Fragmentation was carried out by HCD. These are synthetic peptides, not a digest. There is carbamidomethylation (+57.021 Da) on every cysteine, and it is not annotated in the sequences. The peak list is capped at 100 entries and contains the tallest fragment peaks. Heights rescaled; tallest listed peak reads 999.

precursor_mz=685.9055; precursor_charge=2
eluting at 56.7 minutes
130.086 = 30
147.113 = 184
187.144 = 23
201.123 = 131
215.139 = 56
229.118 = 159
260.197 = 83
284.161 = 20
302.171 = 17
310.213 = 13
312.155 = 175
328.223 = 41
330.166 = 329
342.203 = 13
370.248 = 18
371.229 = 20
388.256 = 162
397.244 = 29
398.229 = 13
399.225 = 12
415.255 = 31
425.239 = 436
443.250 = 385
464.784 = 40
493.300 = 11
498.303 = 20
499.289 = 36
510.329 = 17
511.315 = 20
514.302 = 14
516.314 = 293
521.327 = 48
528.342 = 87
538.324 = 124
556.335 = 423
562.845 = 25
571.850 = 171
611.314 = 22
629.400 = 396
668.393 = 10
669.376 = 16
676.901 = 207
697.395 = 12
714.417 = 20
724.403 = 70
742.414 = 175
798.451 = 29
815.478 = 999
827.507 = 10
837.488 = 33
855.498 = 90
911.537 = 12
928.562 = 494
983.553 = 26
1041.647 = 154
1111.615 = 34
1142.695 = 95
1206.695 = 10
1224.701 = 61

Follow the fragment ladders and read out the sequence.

Precursor m/z = 685.9055, charge = 2+, neutral mass = 1369.796 Da.

We read the y series from the C-terminus, starting from water plus a proton (19.018):
y1 147.113: +128.095 = K
y2 260.197: +113.084 = L/I
y3 388.256: +128.059 = Q
y4 516.314: +128.058 = Q
y5 629.400: +113.086 = L/I
y6 815.478: +186.078 = W
y7 928.562: +113.084 = L/I
y8 1041.647: +113.085 = L/I
y9 1142.695: +101.048 = T
From: last y ion; to: whole peptide (MH+); difference: 228.11 = possibly D + L/I, or E + V, or M + P

b series read N-terminus first; origin at a proton (1.007):
b2 229.118: +228.111 = possibly D + L/I, or E + V, or M + P
b3 330.166: +101.048 = T
b4 443.250: +113.084 = L/I
b5 556.335: +113.085 = L/I
b6 742.414: +186.079 = W
b7 855.498: +113.084 = L/I
b8 983.553: +128.055 = Q
b9 1111.615: +128.062 = Q
b10 1224.701: +113.086 = L/I
The whole peptide (MH+ - H2O) lies 128.09 above the last b ion, matching K

Reading, N- to C-terminus: [228.111]TLLWLQQLK (unresolved stretches are given as masses). L is written for L/I.

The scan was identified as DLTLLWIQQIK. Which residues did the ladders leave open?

228.111 Da is DL, whose residues add up to 228.111.
Total: 1369.797 Da calculated, 1369.796 Da from the precursor.

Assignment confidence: 99%
Labelled peaks: 815.478 y6; 928.562 y7; 425.239 b4-H2O; 556.335 b5; 629.400 y5; 443.250 b4; 330.166 b3; 516.314 y4; 676.901 parent-H2O++; 147.113 y1; 742.414 b6; 312.155 b3-H2O; 571.850 y9++; 388.256 y3; 229.118 b2; 1041.647 y8; 201.123 a2; 538.324 b5-H2O; 1142.695 y9; 855.498 b7; 528.342 a5; 260.197 y2; 724.403 b6-H2O; 1224.701 b10; 215.139 int. LT; 521.327 y8++; 328.223 int. LTL; 464.784 y7++; 499.289 y4-NH3; 1111.615 b9; 837.488 b7-H2O; 415.255 a4; 130.086 y1-NH3; 798.451 y6-NH3; 983.553 b8; 562.845 y9-H2O++; 187.144 int. LT-CO; 371.229 y3-NH3; 714.417 a6; 498.303 y4-H2O; 370.248 y3-H2O; 302.171 a3; 514.302 int. TLLW; 310.213 int. LTL-H2O; 911.537 y7-NH3; 827.507 a7; 1206.695 b10-H2O